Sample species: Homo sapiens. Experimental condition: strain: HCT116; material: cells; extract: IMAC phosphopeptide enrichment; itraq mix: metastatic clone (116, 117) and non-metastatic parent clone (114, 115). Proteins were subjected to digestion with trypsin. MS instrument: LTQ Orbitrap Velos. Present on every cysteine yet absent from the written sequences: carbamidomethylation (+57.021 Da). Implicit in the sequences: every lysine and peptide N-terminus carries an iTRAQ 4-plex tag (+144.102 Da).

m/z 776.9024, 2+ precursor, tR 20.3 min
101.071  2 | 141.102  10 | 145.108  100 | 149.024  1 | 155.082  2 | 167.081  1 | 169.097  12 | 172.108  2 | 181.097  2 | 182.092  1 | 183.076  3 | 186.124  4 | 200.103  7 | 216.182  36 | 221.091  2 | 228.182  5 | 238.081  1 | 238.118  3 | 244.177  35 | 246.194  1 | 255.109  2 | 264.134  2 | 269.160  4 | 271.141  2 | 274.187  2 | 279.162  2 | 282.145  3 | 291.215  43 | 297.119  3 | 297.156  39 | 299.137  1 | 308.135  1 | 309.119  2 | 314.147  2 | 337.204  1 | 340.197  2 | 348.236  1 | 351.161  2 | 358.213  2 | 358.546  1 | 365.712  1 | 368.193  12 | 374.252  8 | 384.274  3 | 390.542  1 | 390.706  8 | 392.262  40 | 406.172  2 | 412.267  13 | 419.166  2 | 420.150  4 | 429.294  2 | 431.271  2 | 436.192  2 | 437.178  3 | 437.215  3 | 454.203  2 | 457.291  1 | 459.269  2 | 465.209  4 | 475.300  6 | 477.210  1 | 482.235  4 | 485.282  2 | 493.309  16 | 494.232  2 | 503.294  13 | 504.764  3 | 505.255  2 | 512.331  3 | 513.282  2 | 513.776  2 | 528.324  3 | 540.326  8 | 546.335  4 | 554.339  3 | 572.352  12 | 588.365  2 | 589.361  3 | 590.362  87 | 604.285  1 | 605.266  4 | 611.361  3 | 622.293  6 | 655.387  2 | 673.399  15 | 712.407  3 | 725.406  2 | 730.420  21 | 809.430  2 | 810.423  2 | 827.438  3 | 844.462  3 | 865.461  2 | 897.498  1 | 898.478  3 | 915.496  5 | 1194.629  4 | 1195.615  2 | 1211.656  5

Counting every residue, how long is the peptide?
Peptide length = 12 residues.

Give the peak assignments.
291.215 = y1+ | 392.262 = y2+ | 493.309 = y3+ | 590.362 = y4+ | 244.177 = b1+ | 412.267 = b3+ | 540.326 = b4+ | 611.361 = b5+ | 725.406 = b6+ | 274.187 = y1-NH3+ | 374.252 = y2-H2O+ | 475.300 = y3-H2O+ | 572.352 = y4-H2O+ | 673.399 = y5-H3PO4+ | 730.420 = y6-H3PO4+ | 365.712 = y6-H3PO4++ | 844.462 = y7-H3PO4+ | 915.496 = y8-H3PO4+ | 1211.656 = y11-H3PO4+ | 865.461 = b8-H3PO4+ | 216.182 = a1+ | 384.274 = a3+ | 512.331 = a4+ | 141.102 = internal PA-CO | 169.097 = internal PA | 172.108 = internal AQ-CO | 200.103 = internal AQ | 271.141 = internal AQA | 297.156 = internal PAQ | 314.147 = internal QAN | 368.193 = internal PAQA | 482.235 = internal PAQAN | 101.071 = imm Q | 145.108 = cleaved tag

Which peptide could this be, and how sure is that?
VPAQANGT[Phospho]PTTK
Chance of being right: 0.99

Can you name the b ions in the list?
b1, b3, b4, b5 and b6.

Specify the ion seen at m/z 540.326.
m/z 540.326 is identified as b4+, representing the first 4 residues (VPAQ), charge 1+.

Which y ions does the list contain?
y1, y2, y3 and y4.

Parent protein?
Myb-binding protein 1A (MYBBP1A, Q9BQG0), residues 1220 to 1231.